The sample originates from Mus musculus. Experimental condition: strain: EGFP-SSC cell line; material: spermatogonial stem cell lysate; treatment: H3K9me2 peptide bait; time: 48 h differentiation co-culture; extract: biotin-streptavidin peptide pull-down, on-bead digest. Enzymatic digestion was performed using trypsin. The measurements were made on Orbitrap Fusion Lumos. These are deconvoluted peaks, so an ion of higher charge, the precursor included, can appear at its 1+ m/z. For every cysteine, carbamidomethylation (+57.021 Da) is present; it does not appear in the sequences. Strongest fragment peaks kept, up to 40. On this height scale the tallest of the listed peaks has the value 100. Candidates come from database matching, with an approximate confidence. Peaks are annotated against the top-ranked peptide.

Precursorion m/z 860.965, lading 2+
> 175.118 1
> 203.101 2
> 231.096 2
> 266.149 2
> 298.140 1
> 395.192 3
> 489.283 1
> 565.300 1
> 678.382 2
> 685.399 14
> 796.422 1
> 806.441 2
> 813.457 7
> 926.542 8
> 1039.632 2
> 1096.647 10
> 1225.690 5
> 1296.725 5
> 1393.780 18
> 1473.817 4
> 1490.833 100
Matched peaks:
| m/z | ion |
|---|---|
| 175.118 | y1 |
| 489.283 | y4 |
| 685.399 | y6 |
| 813.457 | y7 |
| 926.542 | y8 |
| 1039.632 | y9 |
| 1096.647 | y10 |
| 1225.690 | y11 |
| 1296.725 | y12 |
| 1393.780 | y13 |
| 1490.833 | y14 |
| 231.096 | b2 |
| 1473.817 | y14-NH3 |
| 203.101 | a2 |
| 266.149 | int PPA |
| 298.140 | int PAE |
| 395.192 | int EPPA |
| 565.300 | int PPAEGL |
Top hit: TEPPAEGLLQPVNLSR
Match probability: 99%
Elemental formula: C75H125N21O25
Cleavages seen: 11 of 15
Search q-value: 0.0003
Protein's organism: Mus musculus
Order not shown by the fragments: T1-E2, P11-V12, N13-S15